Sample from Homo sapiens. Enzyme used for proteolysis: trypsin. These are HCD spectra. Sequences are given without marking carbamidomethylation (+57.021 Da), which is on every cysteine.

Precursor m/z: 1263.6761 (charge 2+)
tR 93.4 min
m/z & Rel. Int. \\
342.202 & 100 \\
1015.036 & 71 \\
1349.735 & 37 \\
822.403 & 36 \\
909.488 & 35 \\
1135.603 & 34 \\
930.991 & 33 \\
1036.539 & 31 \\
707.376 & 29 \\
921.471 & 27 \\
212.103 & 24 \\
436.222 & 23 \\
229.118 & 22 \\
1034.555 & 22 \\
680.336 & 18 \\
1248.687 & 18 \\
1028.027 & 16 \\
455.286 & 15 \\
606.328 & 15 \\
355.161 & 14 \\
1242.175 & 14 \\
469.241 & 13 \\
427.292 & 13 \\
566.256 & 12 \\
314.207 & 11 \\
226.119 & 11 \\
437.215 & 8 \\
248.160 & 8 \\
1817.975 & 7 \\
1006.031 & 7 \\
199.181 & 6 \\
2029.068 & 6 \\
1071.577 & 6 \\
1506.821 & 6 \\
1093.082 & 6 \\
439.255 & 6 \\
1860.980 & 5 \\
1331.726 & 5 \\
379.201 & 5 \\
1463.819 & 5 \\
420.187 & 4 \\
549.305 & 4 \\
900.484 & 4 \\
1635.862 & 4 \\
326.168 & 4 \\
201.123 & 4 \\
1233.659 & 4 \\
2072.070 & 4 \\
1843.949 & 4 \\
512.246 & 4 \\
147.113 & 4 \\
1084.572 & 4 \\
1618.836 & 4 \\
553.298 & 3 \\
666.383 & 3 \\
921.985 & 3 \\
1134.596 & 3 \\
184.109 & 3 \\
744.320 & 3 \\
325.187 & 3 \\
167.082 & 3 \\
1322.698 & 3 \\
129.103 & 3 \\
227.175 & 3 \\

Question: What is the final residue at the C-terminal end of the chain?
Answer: The residue is lysine (K).

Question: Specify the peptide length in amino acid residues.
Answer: 23 residues in total.

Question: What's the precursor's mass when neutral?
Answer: 2525.338 Da, found by subtracting 1.00728 from the m/z and multiplying the difference by 2.

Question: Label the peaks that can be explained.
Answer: 147.11: y1, 248.16: y2, 379.20: y3, 436.22: y4, 549.31: y5, 606.33: y6, 707.38: y7, 822.40: y8, 921.47: y9, 1034.56: y10, 1135.60: y11, 1248.69: y12, 1349.74: y13, 1506.82: y14, 1635.86: y15, 1860.98: y17, 930.99: y17^2+, 2072.07: y19, 1036.54: y19^2+, 1093.08: y20^2+, 229.12: b2, 342.20: b3, 455.29: b4, 666.38: b6, 129.10: y1-H2O, 1331.73: y13-H2O, 1618.84: y15-NH3, 1843.95: y17-NH3, 921.99: y17-H2O^2+, 1028.03: y19-NH3^2+, 1084.57: y20-NH3^2+, 201.12: a2, 314.21: a3, 427.29: a4, 184.11: PN-CO internal, 199.18: II-CO internal, 212.10: PN internal, 226.12: PQ internal, 227.18: II internal, 325.19: IPN internal, 355.16: PQE internal, 437.22: PNPQ internal, 439.26: DIIP internal, 512.25: PQER(cit) internal, 566.26: PNPQE internal

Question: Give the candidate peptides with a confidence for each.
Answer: IDIIPNPQER(cit)TLTLVDTGIGMTK
Certainty: very high